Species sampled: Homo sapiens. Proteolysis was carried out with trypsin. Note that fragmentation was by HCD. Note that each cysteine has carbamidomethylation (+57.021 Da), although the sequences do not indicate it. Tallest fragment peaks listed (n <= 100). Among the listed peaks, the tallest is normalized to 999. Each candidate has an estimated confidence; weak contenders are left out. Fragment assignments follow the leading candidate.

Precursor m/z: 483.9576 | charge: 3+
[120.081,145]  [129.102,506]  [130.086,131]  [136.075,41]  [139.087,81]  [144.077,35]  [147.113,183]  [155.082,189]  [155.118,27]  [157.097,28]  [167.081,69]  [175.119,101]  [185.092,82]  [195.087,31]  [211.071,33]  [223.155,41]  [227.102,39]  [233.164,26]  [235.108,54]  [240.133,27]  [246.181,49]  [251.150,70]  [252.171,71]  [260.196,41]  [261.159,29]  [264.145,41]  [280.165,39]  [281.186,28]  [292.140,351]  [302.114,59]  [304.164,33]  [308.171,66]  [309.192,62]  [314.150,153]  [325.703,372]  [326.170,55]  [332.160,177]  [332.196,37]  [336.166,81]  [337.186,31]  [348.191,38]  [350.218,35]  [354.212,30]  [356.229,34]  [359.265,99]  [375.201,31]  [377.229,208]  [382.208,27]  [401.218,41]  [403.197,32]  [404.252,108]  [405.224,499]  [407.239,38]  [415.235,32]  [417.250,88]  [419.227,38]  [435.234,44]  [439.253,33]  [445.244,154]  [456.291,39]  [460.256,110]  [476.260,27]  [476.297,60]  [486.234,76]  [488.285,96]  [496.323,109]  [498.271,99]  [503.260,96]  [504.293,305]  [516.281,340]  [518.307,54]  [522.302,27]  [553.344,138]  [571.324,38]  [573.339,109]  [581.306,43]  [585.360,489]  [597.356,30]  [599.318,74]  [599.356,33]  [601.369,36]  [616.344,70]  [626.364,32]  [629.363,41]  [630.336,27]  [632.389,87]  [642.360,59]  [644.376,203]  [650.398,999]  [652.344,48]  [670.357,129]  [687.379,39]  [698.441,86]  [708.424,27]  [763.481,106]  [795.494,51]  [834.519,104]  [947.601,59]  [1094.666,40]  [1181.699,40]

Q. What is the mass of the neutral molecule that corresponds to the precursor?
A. 1448.851 Da, where the mass equals 3 times (m/z − 1.00728).

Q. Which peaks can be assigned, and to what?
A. y1 at 147.113 | y2 at 246.181 | y3 at 359.265 | y4 at 496.323 | y5 at 553.344 | y6 at 650.398 | y6(2+) at 325.703 | y7 at 763.481 | y8 at 834.519 | y9 at 947.601 | y10 at 1094.666 | y11 at 1181.699 | b4 at 503.260 | b5 at 616.344 | b6 at 687.379 | y1-18 at 129.102 | y1-17 at 130.086 | b2-18 at 251.150 | b4-17 at 486.234 | b5-17 at 599.318 | b6-17 at 670.357 | int. PGH at 292.140 | int. GHL at 308.171 | int. PSF-18 at 314.150 | int. PSF at 332.160 | int. FLA at 332.196 | int. SFL at 348.191 | int. HLV at 350.218 | int. LPGH at 405.224 | int. GHLV at 407.239 | int. SFLA at 419.227 | int. PSFL at 445.244 | int. PGHLV at 504.293 | int. PSFLA at 516.281 | int. PSFLAL at 629.363 | Imm-F at 120.081

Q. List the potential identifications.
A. [+43.0058]-KPSFLALPGHLVK 0.99

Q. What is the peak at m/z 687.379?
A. The identity of the m/z 687.379 peak is b6: the first 6 residues (KPSFLA), charge 1+.

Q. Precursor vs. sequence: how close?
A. Calculated m/z: 483.9574; error: +0.4 ppm.